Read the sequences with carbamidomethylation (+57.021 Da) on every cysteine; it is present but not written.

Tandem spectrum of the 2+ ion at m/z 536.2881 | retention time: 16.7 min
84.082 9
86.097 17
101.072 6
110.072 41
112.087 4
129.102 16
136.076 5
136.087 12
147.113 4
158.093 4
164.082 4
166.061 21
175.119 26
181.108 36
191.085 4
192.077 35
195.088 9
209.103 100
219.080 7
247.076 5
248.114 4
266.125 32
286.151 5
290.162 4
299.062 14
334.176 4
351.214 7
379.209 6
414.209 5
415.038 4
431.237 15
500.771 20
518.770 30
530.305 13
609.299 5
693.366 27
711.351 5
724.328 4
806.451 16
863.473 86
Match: AHGLYVGAQR
Estimated probability: 99%
Molecular formula: C47H74N16O13 | Calculated mass: 1070.5621 Da | Cleavages seen: 7 of 9 | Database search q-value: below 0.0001 | Protein match: Phosphoglucomutase/phosphomannomutase (MXAN_5717, Q1D0G8) | Residues: 448-457 | Species: Myxococcus xanthus | Order not fixed by the main ion series: G7-Q9
What each peak is: imm. L/I at 86.097, imm. Q at 101.072, imm. H at 110.072, imm. R-NH3 at 112.087, imm. Y at 136.076, y1-NH3 at 158.093, y1 at 175.119, a2 at 181.108, HG internal at 195.088, b2 at 209.103, b3-H2O at 248.114, b3 at 266.125, y2-NH3 at 286.151, GLY internal at 334.176, a4 at 351.214, b4 at 379.209, y4-NH3 at 414.209, y4 at 431.237, y9²⁺ at 500.771, y5 at 530.305, y6 at 693.366, y7 at 806.451, y8 at 863.473

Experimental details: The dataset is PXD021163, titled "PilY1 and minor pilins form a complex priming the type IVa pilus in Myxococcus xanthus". organism=Myxococcus xanthus DK 1622. The sample: strain: DK1622 derivative. Enzymatic digestion was performed using trypsin. MS/MS acquired on Q Exactive.